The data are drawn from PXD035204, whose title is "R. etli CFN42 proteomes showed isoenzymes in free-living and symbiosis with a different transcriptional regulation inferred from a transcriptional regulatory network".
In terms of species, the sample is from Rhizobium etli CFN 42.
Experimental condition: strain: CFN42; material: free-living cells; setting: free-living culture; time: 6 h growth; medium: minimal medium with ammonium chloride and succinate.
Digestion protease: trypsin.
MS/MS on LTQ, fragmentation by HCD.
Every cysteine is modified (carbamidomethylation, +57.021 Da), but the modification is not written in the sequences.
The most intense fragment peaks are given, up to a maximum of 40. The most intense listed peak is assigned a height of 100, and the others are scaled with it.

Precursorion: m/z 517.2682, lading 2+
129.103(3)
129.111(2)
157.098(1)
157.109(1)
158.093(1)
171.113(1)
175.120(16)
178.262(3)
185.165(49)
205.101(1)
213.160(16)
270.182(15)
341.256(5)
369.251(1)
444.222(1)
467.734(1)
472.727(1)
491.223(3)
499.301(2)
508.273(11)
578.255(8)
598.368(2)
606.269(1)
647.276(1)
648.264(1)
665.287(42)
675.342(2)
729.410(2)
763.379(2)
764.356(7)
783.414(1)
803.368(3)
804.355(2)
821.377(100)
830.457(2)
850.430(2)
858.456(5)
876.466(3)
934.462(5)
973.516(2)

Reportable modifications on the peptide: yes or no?
The answer is no.

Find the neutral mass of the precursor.
The calculation (m/z − 1.00728) × 2 returns 1032.522 Da.

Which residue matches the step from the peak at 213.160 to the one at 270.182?
Taking the difference yields 57.022, in agreement with glycine (G), residue mass 57.021.

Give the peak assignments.
175.120 = y(1) +R, 491.223 = y(4) +SND, 578.255 = y(5) +S, 665.287 = y(6) +S, 764.356 = y(7) +V, 821.377 = y(8) +G, 934.462 = y(9) +I, 467.734 = y(9)^2, 213.160 = b(2) +VI, 270.182 = b(3) +G, 369.251 = b(4) +V, 157.109 = y(1)-H2O, 158.093 = y(1)-NH3, 647.276 = y(6)-H2O, 648.264 = y(6)-NH3, 803.368 = y(8)-H2O, 804.355 = y(8)-NH3, 185.165 = a(2), 341.256 = a(4), 129.103 = int. GV-CO, 157.098 = int. GV, 171.113 = int. IG

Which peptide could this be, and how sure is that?
VIGVSSSNDR, very high, 99%
Further peaks fit a co-eluting peptide: RLQTVMER [z=2] - 499.301 = b(4), 598.368 = b(5), 729.410 = b(6), 763.379 = y(6), 858.456 = b(7), 876.466 = y(7)